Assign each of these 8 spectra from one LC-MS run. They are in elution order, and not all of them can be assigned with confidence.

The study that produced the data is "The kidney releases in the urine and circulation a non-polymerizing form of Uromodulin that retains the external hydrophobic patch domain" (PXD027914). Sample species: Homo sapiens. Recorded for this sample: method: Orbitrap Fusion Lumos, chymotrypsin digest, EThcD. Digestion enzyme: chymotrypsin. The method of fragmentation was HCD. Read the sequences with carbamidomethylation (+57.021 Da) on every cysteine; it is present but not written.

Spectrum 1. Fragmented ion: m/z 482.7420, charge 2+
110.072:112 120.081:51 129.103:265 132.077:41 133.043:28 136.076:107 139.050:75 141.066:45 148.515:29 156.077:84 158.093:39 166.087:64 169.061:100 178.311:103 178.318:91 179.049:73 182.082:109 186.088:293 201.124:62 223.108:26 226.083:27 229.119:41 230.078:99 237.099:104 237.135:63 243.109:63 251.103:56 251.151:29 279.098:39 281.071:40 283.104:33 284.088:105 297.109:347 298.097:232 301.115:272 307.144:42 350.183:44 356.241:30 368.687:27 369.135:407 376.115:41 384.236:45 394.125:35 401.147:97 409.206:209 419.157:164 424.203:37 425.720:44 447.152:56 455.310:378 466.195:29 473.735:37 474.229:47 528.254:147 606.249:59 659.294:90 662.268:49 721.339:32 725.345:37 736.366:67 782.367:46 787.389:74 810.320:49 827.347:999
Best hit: none found

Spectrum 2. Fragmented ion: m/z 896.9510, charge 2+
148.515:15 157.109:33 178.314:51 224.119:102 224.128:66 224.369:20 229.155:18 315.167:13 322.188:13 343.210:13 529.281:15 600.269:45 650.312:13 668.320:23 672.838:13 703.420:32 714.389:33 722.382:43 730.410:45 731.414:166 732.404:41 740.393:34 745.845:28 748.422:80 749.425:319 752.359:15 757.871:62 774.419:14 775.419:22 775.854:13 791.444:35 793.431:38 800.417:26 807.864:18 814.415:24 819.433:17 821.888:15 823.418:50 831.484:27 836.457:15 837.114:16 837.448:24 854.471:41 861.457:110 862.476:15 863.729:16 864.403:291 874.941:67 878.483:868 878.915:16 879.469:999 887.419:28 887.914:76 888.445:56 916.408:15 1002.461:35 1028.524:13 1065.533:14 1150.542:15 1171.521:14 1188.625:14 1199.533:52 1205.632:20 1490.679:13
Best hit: GGTSREGGQTAPASTRLF - good, 90%
Monoisotopic mass: 1791.8864 Da | Residues the ladder does not order: G1-E6, G7-T10, P12-R16
Matched peaks:
148.515 15 unassigned
157.109 33 unassigned
178.314 51 unassigned
224.119 102 unassigned
224.128 66 unassigned
224.369 20 unassigned
229.155 18 unassigned
315.167 13 unassigned
322.188 13 unassigned
343.210 13 unassigned
529.281 15 unassigned
600.269 45 unassigned
650.312 13 unassigned
668.320 23 unassigned
672.838 13 unassigned
703.420 32 unassigned
714.389 33 unassigned
722.382 43 unassigned
730.410 45 unassigned
731.414 166 unassigned
732.404 41 unassigned
740.393 34 unassigned
745.845 28 unassigned
748.422 80 unassigned
749.425 319 unassigned
752.359 15 unassigned
757.871 62 b16(2+)
774.419 14 y7-NH3
775.419 22 unassigned
775.854 13 unassigned
791.444 35 y7
793.431 38 unassigned
800.417 26 unassigned
807.864 18 unassigned
814.415 24 b17(2+)
819.433 17 unassigned
821.888 15 unassigned
823.418 50 unassigned
831.484 27 unassigned
836.457 15 unassigned
837.114 16 unassigned
837.448 24 unassigned
854.471 41 unassigned
861.457 110 unassigned
862.476 15 y8
863.729 16 unassigned
864.403 291 unassigned
874.941 67 unassigned
878.483 868 unassigned
878.915 16 unassigned
879.469 999 unassigned
887.419 28 unassigned
887.914 76 unassigned
888.445 56 p-NH3(2+)
916.408 15 unassigned
1002.461 35 b11
1028.524 13 unassigned
1065.533 14 unassigned
1150.542 15 unassigned
1171.521 14 unassigned
1188.625 14 unassigned
1199.533 52 unassigned
1205.632 20 y12
1490.679 13 unassigned

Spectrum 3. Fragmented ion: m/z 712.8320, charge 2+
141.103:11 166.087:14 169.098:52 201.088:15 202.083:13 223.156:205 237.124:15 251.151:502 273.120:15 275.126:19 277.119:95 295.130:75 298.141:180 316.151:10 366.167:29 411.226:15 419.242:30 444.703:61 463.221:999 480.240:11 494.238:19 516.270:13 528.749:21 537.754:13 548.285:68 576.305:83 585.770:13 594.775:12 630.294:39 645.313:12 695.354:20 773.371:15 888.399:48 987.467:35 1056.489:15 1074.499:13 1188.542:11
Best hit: HHLQEQN[+0.9840]VSNAF - good, 90%
Monoisotopic mass: 1423.6480 Da | Protein match: Ceruloplasmin (CP, P00450) | Organism: Homo sapiens | Residues the ladder does not order: L3-Q4
Matched peaks:
141.103 11 unassigned
166.087 14 y1
169.098 52 unassigned
201.088 15 unassigned
202.083 13 unassigned
223.156 205 unassigned
237.124 15 y2
251.151 502 unassigned
273.120 15 unassigned
275.126 19 b2
277.119 95 unassigned
295.130 75 unassigned
298.141 180 unassigned
316.151 10 unassigned
366.167 29 unassigned
411.226 15 unassigned
419.242 30 unassigned
444.703 61 b7(2+)
463.221 999 unassigned
480.240 11 unassigned
494.238 19 b8(2+)
516.270 13 b4
528.749 21 b9-H2O(2+)
537.754 13 b9(2+)
548.285 68 unassigned
576.305 83 unassigned
585.770 13 b10-H2O(2+)
594.775 12 b10(2+)
630.294 39 b11(2+)
645.313 12 b5
695.354 20 unassigned
773.371 15 b6
888.399 48 b7
987.467 35 b8
1056.489 15 b9-H2O
1074.499 13 b9
1188.542 11 b10

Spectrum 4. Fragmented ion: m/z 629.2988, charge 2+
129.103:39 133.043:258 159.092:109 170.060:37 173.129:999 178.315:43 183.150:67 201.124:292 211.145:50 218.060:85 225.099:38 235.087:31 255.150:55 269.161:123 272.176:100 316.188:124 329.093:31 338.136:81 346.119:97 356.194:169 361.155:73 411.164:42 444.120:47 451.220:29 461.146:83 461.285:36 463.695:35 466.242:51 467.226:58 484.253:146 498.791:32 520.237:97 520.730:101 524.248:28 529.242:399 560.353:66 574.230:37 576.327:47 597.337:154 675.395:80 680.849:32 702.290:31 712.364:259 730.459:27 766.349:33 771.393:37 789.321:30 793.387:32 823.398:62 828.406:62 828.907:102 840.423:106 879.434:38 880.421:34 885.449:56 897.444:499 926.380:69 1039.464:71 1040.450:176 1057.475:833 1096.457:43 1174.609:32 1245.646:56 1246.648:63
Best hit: TVCGQDLQSHL - firm, 99%
Monoisotopic mass: 1256.5819 Da | Protein match: Pro-epidermal growth factor (EGF, P01133) | Organism: Homo sapiens | Residues the ladder does not order: T1-V2, H10-L11
Matched peaks:
129.103 39 unassigned
133.043 258 imm(C(cam))
159.092 109 unassigned
170.060 37 unassigned
173.129 999 a2
178.315 43 unassigned
183.150 67 unassigned
201.124 292 b2
211.145 50 unassigned
218.060 85 CG internal
225.099 38 SH internal
235.087 31 unassigned
255.150 55 unassigned
269.161 123 y2
272.176 100 unassigned
316.188 124 unassigned
329.093 31 unassigned
338.136 81 unassigned
346.119 97 CGQ internal
356.194 169 y3
361.155 73 b3
411.164 42 unassigned
444.120 47 unassigned
451.220 29 unassigned
461.146 83 CGQD internal
461.285 36 unassigned
463.695 35 unassigned
466.242 51 y4-H2O
467.226 58 y4-NH3
484.253 146 y4
498.791 32 unassigned
520.237 97 y9-H2O(2+)
520.730 101 y9-NH3(2+)
524.248 28 unassigned
529.242 399 y9(2+)
560.353 66 unassigned
574.230 37 unassigned
576.327 47 unassigned
597.337 154 y5
675.395 80 unassigned
680.849 32 unassigned
702.290 31 unassigned
712.364 259 y6
730.459 27 unassigned
766.349 33 unassigned
771.393 37 unassigned
789.321 30 unassigned
793.387 32 unassigned
823.398 62 y7-NH3
828.406 62 unassigned
828.907 102 unassigned
840.423 106 y7
879.434 38 y8-H2O
880.421 34 y8-NH3
885.449 56 unassigned
897.444 499 y8
926.380 69 unassigned
1039.464 71 y9-H2O
1040.450 176 y9-NH3
1057.475 833 y9
1096.457 43 unassigned
1174.609 32 unassigned
1245.646 56 unassigned
1246.648 63 unassigned

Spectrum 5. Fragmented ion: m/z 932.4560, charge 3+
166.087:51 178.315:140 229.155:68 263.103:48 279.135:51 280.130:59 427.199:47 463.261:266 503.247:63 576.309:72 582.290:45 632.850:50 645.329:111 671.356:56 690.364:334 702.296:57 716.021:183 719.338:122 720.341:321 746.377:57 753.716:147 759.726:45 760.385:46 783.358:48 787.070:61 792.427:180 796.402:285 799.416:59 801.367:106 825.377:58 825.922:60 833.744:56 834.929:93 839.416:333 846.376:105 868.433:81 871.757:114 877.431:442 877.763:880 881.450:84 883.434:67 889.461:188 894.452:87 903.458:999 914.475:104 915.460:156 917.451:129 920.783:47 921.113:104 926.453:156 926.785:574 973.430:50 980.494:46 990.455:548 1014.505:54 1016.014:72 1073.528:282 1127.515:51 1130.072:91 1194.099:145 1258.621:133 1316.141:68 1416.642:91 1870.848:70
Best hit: RSRYPHKPEIN[+0.9840]STTHPGADLQENF - firm, 99%
Monoisotopic mass: 2794.3423 Da | Protein match: Prothrombin (F2, P00734) | Organism: Homo sapiens | Residues the ladder does not order: R1-K7, P8-E9, S12-T14, P16-G17
Matched peaks:
166.087 51 y1
178.315 140 unassigned
229.155 68 unassigned
263.103 48 y2-NH3
279.135 51 unassigned
280.130 59 y2
427.199 47 unassigned
463.261 266 b7(2+)
503.247 63 unassigned
576.309 72 b9(2+)
582.290 45 PGADLQ internal
632.850 50 b10(2+)
645.329 111 unassigned
671.356 56 unassigned
690.364 334 b11(2+)
702.296 57 unassigned
716.021 183 unassigned
719.338 122 unassigned
720.341 321 unassigned
746.377 57 unassigned
753.716 147 unassigned
759.726 45 unassigned
760.385 46 unassigned
783.358 48 unassigned
787.070 61 unassigned
792.427 180 unassigned
796.402 285 unassigned
799.416 59 unassigned
801.367 106 unassigned
825.377 58 unassigned
825.922 60 b14-H2O(2+)
833.744 56 unassigned
834.929 93 b14(2+)
839.416 333 unassigned
846.376 105 unassigned
868.433 81 unassigned
871.757 114 unassigned
877.431 442 unassigned
877.763 880 unassigned
881.450 84 unassigned
883.434 67 unassigned
889.461 188 unassigned
894.452 87 b15-H2O(2+)
903.458 999 b15(2+)
914.475 104 unassigned
915.460 156 unassigned
917.451 129 unassigned
920.783 47 unassigned
921.113 104 unassigned
926.453 156 p-H2O(3+)
926.785 574 p-NH3(3+)
973.430 50 y9-NH3
980.494 46 b17(2+)
990.455 548 y9
1014.505 54 unassigned
1016.014 72 b18(2+)
1073.528 282 b19(2+)
1127.515 51 y10
1130.072 91 b20(2+)
1194.099 145 b21(2+)
1258.621 133 b22(2+)
1316.141 68 unassigned
1416.642 91 y13
1870.848 70 y17

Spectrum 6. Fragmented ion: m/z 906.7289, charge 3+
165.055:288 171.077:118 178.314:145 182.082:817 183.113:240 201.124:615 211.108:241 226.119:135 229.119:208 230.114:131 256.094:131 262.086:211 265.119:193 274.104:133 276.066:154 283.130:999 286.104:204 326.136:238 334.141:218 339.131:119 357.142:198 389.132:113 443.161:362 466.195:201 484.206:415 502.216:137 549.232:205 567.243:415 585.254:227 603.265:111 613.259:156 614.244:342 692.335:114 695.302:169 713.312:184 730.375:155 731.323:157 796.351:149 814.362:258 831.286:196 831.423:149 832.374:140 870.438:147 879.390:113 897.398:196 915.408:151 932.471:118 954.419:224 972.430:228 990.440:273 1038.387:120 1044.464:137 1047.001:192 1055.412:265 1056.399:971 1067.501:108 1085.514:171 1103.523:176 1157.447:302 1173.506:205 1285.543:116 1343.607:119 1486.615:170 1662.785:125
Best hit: EVDGTTQTTGIENSKTPQN[+0.9840]SADCTY - good, 90%
Monoisotopic mass: 2717.1610 Da | Residues the ladder does not order: E1-V2, D3-T5, T9-G10, N13-S14, P17-Q18, N19-D22
Matched peaks:
165.055 288 unassigned
171.077 118 unassigned
178.314 145 unassigned
182.082 817 y1
183.113 240 unassigned
201.124 615 a2
211.108 241 b2-H2O
226.119 135 PQ internal
229.119 208 b2
230.114 131 TQ internal
256.094 131 DGT-H2O internal
262.086 211 CT internal
265.119 193 y2-H2O
274.104 133 DGT internal
276.066 154 DC internal
283.130 999 y2
286.104 204 unassigned
326.136 238 b3-H2O
334.141 218 unassigned
339.131 119 unassigned
357.142 198 unassigned
389.132 113 N[+0.9840]SAD internal
443.161 362 y3
466.195 201 unassigned
484.206 415 b5-H2O
502.216 137 b5
549.232 205 unassigned
567.243 415 unassigned
585.254 227 b6-H2O
603.265 111 b6
613.259 156 unassigned
614.244 342 PQN[+0.9840]SAD internal
692.335 114 unassigned
695.302 169 unassigned
713.312 184 b7-H2O
730.375 155 unassigned
731.323 157 b7
796.351 149 unassigned
814.362 258 b8-H2O
831.286 196 y7
831.423 149 unassigned
832.374 140 b8
870.438 147 unassigned
879.390 113 unassigned
897.398 196 unassigned
915.408 151 b9-H2O
932.471 118 unassigned
954.419 224 unassigned
972.430 228 b10-H2O
990.440 273 b10
1038.387 120 y9-H2O
1044.464 137 unassigned
1047.001 192 unassigned
1055.412 265 unassigned
1056.399 971 y9
1067.501 108 unassigned
1085.514 171 b11-H2O
1103.523 176 b11
1157.447 302 y10
1173.506 205 unassigned
1285.543 116 y11
1343.607 119 unassigned
1486.615 170 y13
1662.785 125 b16

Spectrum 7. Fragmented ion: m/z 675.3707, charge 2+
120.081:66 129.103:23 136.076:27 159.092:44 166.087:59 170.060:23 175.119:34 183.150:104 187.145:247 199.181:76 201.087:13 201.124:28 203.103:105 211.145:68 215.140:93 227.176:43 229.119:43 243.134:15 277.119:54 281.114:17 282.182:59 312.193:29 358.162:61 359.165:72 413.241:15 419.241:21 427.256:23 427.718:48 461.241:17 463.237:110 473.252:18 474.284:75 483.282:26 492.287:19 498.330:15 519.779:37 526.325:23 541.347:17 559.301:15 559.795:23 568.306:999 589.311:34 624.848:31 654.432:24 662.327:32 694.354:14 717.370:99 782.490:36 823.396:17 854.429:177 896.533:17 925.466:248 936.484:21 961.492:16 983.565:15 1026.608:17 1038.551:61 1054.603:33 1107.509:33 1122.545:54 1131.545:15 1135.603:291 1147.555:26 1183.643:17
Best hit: RIIGTLQNSAEF as its M+1 isotope - good, 90%
Monoisotopic mass: 1347.7147 Da | Protein match: Neprilysin (MME, P08473) | Organism: Homo sapiens | Residues the ladder does not order: R1-T5
Matched peaks:
120.081 66 imm(F)
129.103 23 unassigned
136.076 27 unassigned
159.092 44 unassigned
166.087 59 y1
170.060 23 unassigned
175.119 34 unassigned
183.150 104 unassigned
187.145 247 unassigned
199.181 76 unassigned
201.087 13 unassigned
201.124 28 unassigned
203.103 105 unassigned
211.145 68 unassigned
215.140 93 unassigned
227.176 43 unassigned
229.119 43 unassigned
243.134 15 unassigned
277.119 54 y2-H2O
281.114 17 unassigned
282.182 59 unassigned
312.193 29 unassigned
358.162 61 unassigned
359.165 72 unassigned
413.241 15 unassigned
419.241 21 unassigned
427.256 23 unassigned
427.718 48 unassigned
461.241 17 unassigned
463.237 110 unassigned
473.252 18 unassigned
474.284 75 unassigned
483.282 26 b9-H2O(2+)
492.287 19 b9(2+)
498.330 15 unassigned
519.779 37 unassigned
526.325 23 unassigned
541.347 17 b5
559.301 15 unassigned
559.795 23 unassigned
568.306 999 unassigned
589.311 34 unassigned
624.848 31 unassigned
654.432 24 b6
662.327 32 unassigned
694.354 14 unassigned
717.370 99 unassigned
782.490 36 b7
823.396 17 unassigned
854.429 177 unassigned
896.533 17 b8
925.466 248 unassigned
936.484 21 unassigned
961.492 16 unassigned
983.565 15 b9
1026.608 17 a10
1038.551 61 unassigned
1054.603 33 b10
1107.509 33 unassigned
1122.545 54 unassigned
1131.545 15 unassigned
1135.603 291 unassigned
1147.555 26 unassigned
1183.643 17 b11

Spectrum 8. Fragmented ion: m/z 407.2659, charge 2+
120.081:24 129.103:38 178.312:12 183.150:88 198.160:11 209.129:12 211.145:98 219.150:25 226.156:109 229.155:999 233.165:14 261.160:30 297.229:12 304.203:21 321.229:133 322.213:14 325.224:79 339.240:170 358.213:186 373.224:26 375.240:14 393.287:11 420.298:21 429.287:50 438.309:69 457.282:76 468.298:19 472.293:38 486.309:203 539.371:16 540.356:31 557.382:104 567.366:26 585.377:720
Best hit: KPIFVPL - firm, 98%
Monoisotopic mass: 812.5160 Da | Protein match: Napsin-A (NAPSA, O96009) | Organism: Homo sapiens | Residues the ladder does not order: K1-P2, P6-L7
Matched peaks:
120.081 24 imm(F)
129.103 38 unassigned
178.312 12 unassigned
183.150 88 unassigned
198.160 11 a2
209.129 12 b2-NH3
211.145 98 y2-H2O
219.150 25 unassigned
226.156 109 b2
229.155 999 y2
233.165 14 IF-CO internal
261.160 30 IF internal
297.229 12 unassigned
304.203 21 unassigned
321.229 133 b3-H2O
322.213 14 b3-NH3
325.224 79 unassigned
339.240 170 b3
358.213 186 PIF internal
373.224 26 unassigned
375.240 14 unassigned
393.287 11 unassigned
420.298 21 unassigned
429.287 50 unassigned
438.309 69 unassigned
457.282 76 y4-H2O
468.298 19 b4-H2O
472.293 38 unassigned
486.309 203 b4
539.371 16 unassigned
540.356 31 unassigned
557.382 104 a5
567.366 26 b5-H2O
585.377 720 b5